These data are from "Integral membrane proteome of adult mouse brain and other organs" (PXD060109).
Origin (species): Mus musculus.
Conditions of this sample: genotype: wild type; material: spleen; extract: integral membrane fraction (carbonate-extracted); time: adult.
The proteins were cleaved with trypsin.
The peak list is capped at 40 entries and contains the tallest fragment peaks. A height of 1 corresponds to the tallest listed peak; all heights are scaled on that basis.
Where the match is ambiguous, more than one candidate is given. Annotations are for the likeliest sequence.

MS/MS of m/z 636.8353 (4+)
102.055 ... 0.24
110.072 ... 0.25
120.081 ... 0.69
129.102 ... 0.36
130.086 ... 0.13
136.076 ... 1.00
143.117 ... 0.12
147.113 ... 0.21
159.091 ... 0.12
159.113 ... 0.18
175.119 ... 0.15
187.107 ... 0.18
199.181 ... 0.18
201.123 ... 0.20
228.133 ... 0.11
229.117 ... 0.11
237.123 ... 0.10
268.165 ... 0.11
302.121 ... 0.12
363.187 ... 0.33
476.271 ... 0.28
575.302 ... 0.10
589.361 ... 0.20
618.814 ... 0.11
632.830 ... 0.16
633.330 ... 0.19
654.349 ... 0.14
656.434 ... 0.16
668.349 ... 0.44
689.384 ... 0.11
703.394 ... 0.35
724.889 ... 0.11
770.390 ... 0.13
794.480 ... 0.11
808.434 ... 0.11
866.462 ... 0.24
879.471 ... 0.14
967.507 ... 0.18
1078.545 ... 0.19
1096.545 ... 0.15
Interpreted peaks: 102.055 -> Imm-E, 110.072 -> Imm-H, 129.102 -> y1-H2O, 130.086 -> y1-NH3, 136.076 -> Imm-Y, 147.113 -> y1, 159.113 -> a2, 187.107 -> b2, 201.123 -> internal LS, 228.133 -> internal NL, 229.117 -> internal DI, 268.165 -> b3-H2O, 363.187 -> y3, 476.271 -> y4, 589.361 -> y5, 632.830 -> b12++, 633.330 -> b12++ M+1, 668.349 -> b13++, 703.394 -> y6, 724.889 -> b14++, 866.462 -> y7, 967.507 -> y8, 1078.545 -> y9-H2O, 1096.545 -> y9
Likeliest peptide: VSVGIHKEDIDAAIETYNLLSEK [99%]
Calculated monoisotopic mass: 2543.3119 Da
Taxon: Mus musculus